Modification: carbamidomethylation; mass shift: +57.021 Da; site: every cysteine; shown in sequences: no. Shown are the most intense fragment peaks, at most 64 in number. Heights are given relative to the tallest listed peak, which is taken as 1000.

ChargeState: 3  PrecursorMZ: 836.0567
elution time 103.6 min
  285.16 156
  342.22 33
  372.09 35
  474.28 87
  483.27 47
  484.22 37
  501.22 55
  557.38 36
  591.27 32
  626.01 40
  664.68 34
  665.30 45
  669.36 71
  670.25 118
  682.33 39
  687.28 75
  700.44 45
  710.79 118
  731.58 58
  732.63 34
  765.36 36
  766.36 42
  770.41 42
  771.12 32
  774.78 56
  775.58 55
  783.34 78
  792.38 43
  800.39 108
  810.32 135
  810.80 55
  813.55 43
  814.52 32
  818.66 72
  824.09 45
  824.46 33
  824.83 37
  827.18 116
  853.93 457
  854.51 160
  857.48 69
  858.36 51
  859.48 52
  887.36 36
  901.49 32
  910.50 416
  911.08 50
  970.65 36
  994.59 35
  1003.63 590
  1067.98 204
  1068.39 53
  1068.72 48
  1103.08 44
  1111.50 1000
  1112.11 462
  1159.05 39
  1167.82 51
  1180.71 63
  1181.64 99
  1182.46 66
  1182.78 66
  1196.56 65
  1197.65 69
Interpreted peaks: 682.33 -> y11++, 710.79 -> y12++ +G, 474.28 -> y12+++, 810.32 -> y14++ +AQ, 853.93 -> y15++ +S, 910.50 -> y16++ +I, 1003.63 -> y17++ +W, 1067.98 -> y18++ +E, 1111.50 -> y19++ +S, 1196.56 -> y21++ +GL, 285.16 -> b3 +NGL, 372.09 -> b4 +S, 501.22 -> b5 +E, 687.28 -> b6 +W, 800.39 -> b7 +I, 887.36 -> b8 +S, 1180.71 -> b21++, 483.27 -> b5-H2O, 783.34 -> b7-NH3, 670.25 -> b6-NH3 or b13-H2O++
Rank 1: NGLSEWISAQGLTQFHCAETEK
Reliability: very strong
Modified residues: only the fixed ones
Elemental formula: C108H164N30O37S
Calculated mass: 2505.1594 Da
Error: -4.5 ppm
Protein's organism: Prymnesium parvum
Neutral mass: 2505.148 Da

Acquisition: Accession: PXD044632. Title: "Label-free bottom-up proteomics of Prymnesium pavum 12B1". The sample analysed here came from Prymnesium parvum. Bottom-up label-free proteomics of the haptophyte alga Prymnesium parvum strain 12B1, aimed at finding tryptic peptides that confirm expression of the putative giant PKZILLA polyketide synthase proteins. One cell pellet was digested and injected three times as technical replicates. Sample conditions: strain: 12B1; material: lyophilized cell pellet; extract: tryptic peptides (urea/SDS lysate). The peptides result from digestion with trypsin. Spectra from Orbitrap Fusion, fragmentation method CID. Fragment tolerance: 0.5 m/z.